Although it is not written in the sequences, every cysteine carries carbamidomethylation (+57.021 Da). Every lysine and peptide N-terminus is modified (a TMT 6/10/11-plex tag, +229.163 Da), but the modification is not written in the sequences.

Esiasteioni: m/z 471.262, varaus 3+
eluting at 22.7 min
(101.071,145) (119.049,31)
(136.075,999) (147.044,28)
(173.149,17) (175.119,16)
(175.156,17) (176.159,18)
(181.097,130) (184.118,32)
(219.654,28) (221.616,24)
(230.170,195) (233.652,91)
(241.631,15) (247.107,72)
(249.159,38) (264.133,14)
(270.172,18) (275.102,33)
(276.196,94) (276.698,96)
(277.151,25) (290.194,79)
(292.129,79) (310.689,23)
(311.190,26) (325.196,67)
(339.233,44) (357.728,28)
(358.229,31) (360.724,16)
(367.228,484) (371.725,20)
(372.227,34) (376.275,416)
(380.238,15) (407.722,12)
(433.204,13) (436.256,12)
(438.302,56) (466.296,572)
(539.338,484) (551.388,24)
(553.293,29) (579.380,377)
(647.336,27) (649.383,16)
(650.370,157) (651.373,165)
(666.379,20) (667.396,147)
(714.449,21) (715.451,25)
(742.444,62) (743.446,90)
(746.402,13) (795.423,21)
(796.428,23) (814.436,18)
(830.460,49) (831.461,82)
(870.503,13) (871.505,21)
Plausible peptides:
1. HDAIVTLEER [90%]
Modified residues: only the fixed ones | Chemical formula: C58[13C]4H103N16[15N]O20 | Theoretical neutral mass: 1410.7670 Da | Explained intensity: 15% | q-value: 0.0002 | Species: Oceanidesulfovibrio marinus | Precursor neutral mass: 1410.764 Da | Residues whose order the peaks leave open: T6-L7
Labelled peaks: y1 (175.119); b1(2+) (184.118); whole tag (230.170); b2(2+) (241.631); b3(2+) (277.151); a1 (339.233); b1 (367.228); y3 (433.204); b3 (553.293); y5 (647.336); b4 (666.379); y6 (746.402)
Probably co-isolated: HVLYQYK, 3+, precursor 470.28. Ions: y1 (376.275); b2 (466.296); y2 (539.338); b3 (579.380); y3 (667.396); b4 (742.444); y4 (830.460); b5 (870.503)

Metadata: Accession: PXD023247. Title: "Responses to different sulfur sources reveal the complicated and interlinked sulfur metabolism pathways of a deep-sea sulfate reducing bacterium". Organism of origin: Oceanidesulfovibrio marinus. Experimental condition: run type: fraction series; strain: CS1; material: cells. The peptides result from digestion with trypsin. The spectra come from Q Exactive Plus, and fragmentation was by HCD.